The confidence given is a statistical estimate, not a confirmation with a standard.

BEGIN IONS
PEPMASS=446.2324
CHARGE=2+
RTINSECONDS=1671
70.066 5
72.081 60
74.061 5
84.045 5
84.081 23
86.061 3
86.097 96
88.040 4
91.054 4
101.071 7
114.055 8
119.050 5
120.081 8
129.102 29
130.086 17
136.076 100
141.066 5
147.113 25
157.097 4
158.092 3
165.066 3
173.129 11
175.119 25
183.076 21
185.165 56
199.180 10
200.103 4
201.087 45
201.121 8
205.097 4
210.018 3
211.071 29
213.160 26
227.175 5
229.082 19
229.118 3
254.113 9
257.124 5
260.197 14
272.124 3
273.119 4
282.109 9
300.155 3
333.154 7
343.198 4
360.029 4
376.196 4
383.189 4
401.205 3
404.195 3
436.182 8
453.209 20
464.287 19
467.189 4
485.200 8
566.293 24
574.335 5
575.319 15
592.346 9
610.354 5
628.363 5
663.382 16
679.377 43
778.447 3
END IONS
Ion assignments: Imm-L/I = 86.097 | a2+ = 201.087 | y1-H2O+ = 129.102 | b2-H2O+ = 211.071 | y1+ = 147.113 | Imm-K-NH3 = 84.081 | b2+ = 229.082 | y4+ = 464.287 | y1-NH3+ = 130.086 | y6+ = 663.382 | y5-NH3+ = 575.319 | y2+ = 260.197 | b3-H2O+ = 282.109 | y5+ = 592.346 | a1+ = 114.055 | Imm-F = 120.081 | b5+ = 485.200 | Imm-Q = 101.071 | int(QGF) = 333.154 | int(AQG) = 257.124 | Imm-Q-NH3 = 84.045 | b5-H2O+ = 467.189 | Imm-D = 88.040 | int(AQGF) = 404.195 | a3+ = 272.124
Plausible peptides: {"(+26)-DSAQGFLK": "probable"}
Mods: an acetaldehyde adduct on the N-terminus
Share of listed intensity explained: 45%
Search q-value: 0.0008

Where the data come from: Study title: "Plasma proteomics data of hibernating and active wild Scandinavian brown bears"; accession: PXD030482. Source species: Ursus arctos arctos. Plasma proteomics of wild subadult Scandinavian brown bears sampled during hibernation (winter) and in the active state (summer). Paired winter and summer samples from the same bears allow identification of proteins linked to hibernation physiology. Experimental condition: material: blood plasma (EDTA); extract: 50K MWCO filter permeate. Protease for the digest: trypsin. Fragmentation by HCD; spectra measured on Q Exactive HF.